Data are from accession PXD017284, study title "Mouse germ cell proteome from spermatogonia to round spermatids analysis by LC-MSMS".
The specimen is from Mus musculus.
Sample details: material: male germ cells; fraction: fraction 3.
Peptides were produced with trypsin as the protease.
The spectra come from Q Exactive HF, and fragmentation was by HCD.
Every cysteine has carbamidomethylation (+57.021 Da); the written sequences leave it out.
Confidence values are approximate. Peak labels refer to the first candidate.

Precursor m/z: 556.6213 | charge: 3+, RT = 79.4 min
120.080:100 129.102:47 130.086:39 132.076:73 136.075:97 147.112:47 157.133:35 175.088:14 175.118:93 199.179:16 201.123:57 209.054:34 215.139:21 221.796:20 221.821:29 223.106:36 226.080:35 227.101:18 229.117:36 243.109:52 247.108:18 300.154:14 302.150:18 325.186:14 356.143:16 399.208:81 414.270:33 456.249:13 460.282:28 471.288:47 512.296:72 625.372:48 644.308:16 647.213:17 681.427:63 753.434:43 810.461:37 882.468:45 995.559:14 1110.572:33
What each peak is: 175.118 (y1) | 399.208 (y3) | 512.296 (y4) | 243.109 (b2) | 625.372 (y5) | 882.468 (y7) | 753.434 (y6) | 226.080 (b2-NH3) | 1110.572 (y9) | 356.143 (b3-H2O) | 995.559 (y8) | 300.154 (int ALD)
Likeliest peptide: NQMALDLEQLLSHR
Reliability: confident, 99%
Molecular formula: C70H118N22O23S
Precursor mass error: -2.4 ppm
Bond coverage: 9 of 13
From protein: Progesterone immunomodulatory binding factor 1 (Pibf1, E9Q6K3)
Position in protein: 669-682
Protein's organism: Mus musculus
Neutral mass: 1666.842 Da
Apparently also in the isolation window: MGLVDQLVEPLGPGIK, charge 3, m/z 555.98; its peaks: 147.112 (y1) | 302.150 (b3) | 414.270 (y4) | 471.288 (y5) | 644.308 (b6) | 681.427 (y7)